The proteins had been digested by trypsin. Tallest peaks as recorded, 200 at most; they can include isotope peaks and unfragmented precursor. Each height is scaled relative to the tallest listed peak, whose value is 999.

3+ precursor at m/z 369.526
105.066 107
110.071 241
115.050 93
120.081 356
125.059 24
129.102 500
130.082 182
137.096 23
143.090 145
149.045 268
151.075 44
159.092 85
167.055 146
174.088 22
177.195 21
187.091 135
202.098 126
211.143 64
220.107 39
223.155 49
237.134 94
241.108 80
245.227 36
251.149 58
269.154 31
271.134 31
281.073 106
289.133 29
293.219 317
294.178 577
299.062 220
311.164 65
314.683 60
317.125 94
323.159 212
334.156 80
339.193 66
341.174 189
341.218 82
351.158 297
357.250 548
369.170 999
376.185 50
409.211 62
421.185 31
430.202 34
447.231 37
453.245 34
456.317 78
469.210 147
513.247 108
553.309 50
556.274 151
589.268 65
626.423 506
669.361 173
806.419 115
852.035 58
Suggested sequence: SNVHLFDFK (0.99)
Modified residues: none
Order not shown by the fragments: S1-N2, F8-K9
Peak identities: 110.071 = imm(H), 120.081 = imm(F), 129.102 = y1-H2O, 174.088 = a2, 294.178 = y2, 341.174 = b6-NH3++, 376.185 = int LFD, 409.211 = y3, 421.185 = b4-NH3, 453.245 = y7++, 513.247 = int HLFD, 556.274 = y4, 669.361 = y5, 806.419 = y6